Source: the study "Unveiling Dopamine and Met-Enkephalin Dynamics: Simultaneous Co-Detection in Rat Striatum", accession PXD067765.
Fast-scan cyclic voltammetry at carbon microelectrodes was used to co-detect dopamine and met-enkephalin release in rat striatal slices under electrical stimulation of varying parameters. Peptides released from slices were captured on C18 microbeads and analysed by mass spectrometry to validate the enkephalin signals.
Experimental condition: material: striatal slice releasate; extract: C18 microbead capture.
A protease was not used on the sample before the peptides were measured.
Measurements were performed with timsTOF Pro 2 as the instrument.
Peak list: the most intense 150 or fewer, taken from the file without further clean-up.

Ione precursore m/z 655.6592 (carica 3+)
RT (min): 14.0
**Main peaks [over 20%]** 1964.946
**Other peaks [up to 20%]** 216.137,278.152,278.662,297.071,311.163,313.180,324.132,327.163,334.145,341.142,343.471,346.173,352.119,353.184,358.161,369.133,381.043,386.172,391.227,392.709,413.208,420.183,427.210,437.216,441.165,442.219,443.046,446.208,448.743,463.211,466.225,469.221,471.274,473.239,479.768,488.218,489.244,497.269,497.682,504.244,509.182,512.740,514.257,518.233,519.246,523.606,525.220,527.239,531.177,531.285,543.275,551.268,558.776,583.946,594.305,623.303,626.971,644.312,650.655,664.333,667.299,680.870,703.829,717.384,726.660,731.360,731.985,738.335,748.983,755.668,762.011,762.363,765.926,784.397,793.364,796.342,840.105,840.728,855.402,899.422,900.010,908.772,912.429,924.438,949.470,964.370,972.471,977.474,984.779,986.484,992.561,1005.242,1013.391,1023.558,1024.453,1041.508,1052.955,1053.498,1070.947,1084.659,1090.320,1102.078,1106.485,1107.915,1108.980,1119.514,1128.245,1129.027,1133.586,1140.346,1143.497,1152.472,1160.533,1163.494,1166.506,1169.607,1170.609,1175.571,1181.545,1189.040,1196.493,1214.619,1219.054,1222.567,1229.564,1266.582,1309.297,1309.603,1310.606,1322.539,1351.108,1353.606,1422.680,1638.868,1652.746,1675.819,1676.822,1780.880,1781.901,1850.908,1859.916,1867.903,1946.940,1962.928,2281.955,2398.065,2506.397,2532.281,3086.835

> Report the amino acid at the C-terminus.
It is serine (S).

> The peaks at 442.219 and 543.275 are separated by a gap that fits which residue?
Gap of 101.056 observed, consistent with residue mass 101.048 for threonine (T).

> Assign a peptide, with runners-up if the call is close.
PSKETIQQEKEYNQRS - 0.99

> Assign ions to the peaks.
313.180 -> b3, 334.145 -> y5++, 392.709 -> b7++, 442.219 -> b4, 504.244 -> y4, 512.740 -> b9-NH3++, 518.233 -> y8-H2O++, 527.239 -> y8++, 543.275 -> b5, 623.303 -> y15+++, 667.299 -> y5, 731.360 -> b12++, 762.363 -> y12++, 784.397 -> b7, 796.342 -> y6, 912.429 -> b8, 924.438 -> y7, 1024.453 -> b9-NH3, 1041.508 -> b9, 1053.498 -> y8, 1163.494 -> y9-H2O, 1169.607 -> b10, 1170.609 -> b10 isotope, 1181.545 -> y9, 1309.603 -> y10, 1310.606 -> y10 isotope, 1422.680 -> y11, 1652.746 -> y13, 1780.880 -> y14, 1781.901 -> y14 isotope, 1850.908 -> y15-NH3, 1859.916 -> b15, 1867.903 -> y15, 1964.946 -> precursor